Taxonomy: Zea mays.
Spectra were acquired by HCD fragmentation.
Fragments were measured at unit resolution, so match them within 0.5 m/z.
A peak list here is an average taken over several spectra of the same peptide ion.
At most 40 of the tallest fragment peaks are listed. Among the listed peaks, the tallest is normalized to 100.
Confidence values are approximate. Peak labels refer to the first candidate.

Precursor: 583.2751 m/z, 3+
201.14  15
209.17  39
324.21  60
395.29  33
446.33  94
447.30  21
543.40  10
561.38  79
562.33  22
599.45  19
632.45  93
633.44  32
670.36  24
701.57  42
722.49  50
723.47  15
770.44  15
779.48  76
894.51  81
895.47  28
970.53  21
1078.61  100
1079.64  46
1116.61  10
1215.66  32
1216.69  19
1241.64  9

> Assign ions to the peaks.
446.33 [y4]; 561.38 [y5]; 632.45 [y6]; 779.48 [y7]; 894.51 [y8]; 1078.61 [y10]; 1215.66 [y11]; 701.57 [y12++]; 670.36 [b5]; 1116.61 [b9]; 543.40 [y5-H2O]; 599.45 [y11-H2O++]; 447.30 [y4 isotope]; 562.33 [y5 isotope]; 633.44 [y6 isotope]; 895.47 [y8 isotope]; 1079.64 [y10 isotope]; 1216.69 [y11 isotope]

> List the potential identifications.
SC[+57.0215]VWHALDFADGELK
Reliability: near certain
Lower-ranked matches: n/a

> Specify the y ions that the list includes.
y4, y5, y6, y7, y8, y10, y11 and y12.